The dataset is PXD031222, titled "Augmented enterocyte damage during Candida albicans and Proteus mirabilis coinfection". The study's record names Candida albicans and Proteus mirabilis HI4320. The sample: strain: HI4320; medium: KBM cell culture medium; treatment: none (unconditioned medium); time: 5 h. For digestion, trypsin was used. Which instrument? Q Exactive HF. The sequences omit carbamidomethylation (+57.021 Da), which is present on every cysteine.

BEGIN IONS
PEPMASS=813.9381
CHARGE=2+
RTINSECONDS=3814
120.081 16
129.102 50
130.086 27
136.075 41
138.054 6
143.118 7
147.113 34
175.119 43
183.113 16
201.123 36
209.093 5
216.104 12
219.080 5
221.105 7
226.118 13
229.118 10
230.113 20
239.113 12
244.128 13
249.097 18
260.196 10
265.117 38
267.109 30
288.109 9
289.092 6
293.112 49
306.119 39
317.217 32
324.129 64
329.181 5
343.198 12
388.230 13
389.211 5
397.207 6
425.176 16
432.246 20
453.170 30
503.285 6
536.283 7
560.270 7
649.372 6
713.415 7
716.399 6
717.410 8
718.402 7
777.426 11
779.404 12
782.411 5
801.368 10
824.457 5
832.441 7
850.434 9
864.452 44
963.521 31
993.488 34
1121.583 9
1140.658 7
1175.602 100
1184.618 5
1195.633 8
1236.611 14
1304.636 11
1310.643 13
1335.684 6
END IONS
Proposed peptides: {"EVEETGRLPLAN(deam)GLK": "very strong, 99%"}
Modified residues: deamidation on N12
Mass error: -0.5 ppm
Protein match: L-serine dehydratase (sdaA, B4EYC1)
Location: 89-103
Residues the ladder does not order: E1-V2, T5-R7, P9-L10
Annotation: 129.102 (y1-H2O); 130.086 (y1-NH3); 147.113 (y1); 201.123 (a2); 229.118 (b2); 260.196 (y2); 317.217 (y3); 397.207 (int. PLAN(deam)); 432.246 (y4); 503.285 (y5); 713.415 (y7); 801.368 (b7); 993.488 (b9-H2O); 1140.658 (y11); 1195.633 (b11); 1310.643 (b12)